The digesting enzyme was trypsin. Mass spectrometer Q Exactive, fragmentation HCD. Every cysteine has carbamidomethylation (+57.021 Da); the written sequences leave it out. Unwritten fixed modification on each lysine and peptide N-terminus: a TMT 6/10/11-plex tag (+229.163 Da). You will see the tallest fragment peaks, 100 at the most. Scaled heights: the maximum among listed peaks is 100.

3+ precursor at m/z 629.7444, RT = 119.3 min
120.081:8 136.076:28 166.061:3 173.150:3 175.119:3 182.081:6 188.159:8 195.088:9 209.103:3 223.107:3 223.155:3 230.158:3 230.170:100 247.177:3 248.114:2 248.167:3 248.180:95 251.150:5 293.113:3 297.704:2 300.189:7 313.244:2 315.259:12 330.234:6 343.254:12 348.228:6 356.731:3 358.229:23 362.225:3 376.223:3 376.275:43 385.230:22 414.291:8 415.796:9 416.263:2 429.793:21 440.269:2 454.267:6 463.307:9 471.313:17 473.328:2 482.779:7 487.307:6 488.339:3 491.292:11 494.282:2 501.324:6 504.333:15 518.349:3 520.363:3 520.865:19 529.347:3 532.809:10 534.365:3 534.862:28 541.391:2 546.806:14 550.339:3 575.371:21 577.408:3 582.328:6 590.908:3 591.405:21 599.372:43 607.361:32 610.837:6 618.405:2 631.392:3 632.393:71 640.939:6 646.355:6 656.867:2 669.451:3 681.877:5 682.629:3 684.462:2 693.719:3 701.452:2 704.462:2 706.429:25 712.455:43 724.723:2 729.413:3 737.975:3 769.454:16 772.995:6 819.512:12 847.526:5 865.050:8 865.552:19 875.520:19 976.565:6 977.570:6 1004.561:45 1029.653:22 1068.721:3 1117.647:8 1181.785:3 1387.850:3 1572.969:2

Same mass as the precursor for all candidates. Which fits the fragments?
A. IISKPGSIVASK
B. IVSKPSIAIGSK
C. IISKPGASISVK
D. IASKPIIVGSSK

Choice D (IASKPIIVGSSK). Per candidate, the matched b and y ions number 4 for A, 7 for B, 3 for C and 17 for D.

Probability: 99%
Annotated peaks: {"y2-H2O²⁺": 223.155, "whole tag": 230.170, "a1": 315.259, "b1": 343.254, "y1": 376.275, "b2": 414.291, "b4²⁺": 429.793, "y2": 463.307, "a3": 473.328, "b3": 501.324, "b6²⁺": 534.862, "y3": 550.339, "b7²⁺": 591.405, "y4": 607.361, "b8²⁺": 640.939, "b9²⁺": 669.451, "y5": 706.429, "y11²⁺": 772.995, "y6": 819.512, "y8": 1029.653, "b6": 1068.721}